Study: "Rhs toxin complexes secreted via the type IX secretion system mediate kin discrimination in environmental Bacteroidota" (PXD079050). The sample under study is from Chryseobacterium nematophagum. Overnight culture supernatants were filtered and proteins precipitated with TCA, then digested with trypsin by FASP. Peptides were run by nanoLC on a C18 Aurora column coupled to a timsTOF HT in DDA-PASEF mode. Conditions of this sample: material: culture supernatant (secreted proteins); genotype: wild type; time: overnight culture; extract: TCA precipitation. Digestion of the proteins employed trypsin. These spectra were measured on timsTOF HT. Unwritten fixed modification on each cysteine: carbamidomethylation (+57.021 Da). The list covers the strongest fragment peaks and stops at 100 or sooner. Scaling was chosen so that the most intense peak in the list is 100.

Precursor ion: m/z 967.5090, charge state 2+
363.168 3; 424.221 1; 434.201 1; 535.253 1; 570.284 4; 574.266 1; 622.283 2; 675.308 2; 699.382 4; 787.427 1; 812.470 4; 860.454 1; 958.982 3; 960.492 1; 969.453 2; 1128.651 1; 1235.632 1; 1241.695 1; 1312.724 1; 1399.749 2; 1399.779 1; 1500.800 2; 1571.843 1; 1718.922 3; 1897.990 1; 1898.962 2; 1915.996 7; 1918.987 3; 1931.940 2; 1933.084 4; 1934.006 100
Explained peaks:
| m/z | ion |
|---|---|
| 424.221 | y3 +NYK |
| 699.382 | y5 +KF |
| 812.470 | y6 +L |
| 1241.695 | y10 |
| 1312.724 | y11 +A |
| 1399.749 | y12 +S |
| 1500.800 | y13 +T |
| 1571.843 | y14 +A |
| 1718.922 | y15 +F |
| 363.168 | b3 +TNF |
| 434.201 | b4 +A |
| 535.253 | b5 +T |
| 622.283 | b6 +S |
| 1235.632 | b12 |
| 675.308 | b7-18 |
| 958.982 | precursor-17^2 |
| 1934.006 | precursor |
Candidates:
1. TNFATSANTTLLKFNYK | 0.99
Formula: C88H136N22O27 | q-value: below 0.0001 | Protein match: T9SS C-terminal target domain-containing protein (D1632_04965, A0A3M7LFJ5) | Residues: 82-98 | Taxon: Chryseobacterium nematophagum | Residues the ladder does not order: T1-N2, N8-L11, K13-F14, N15-K17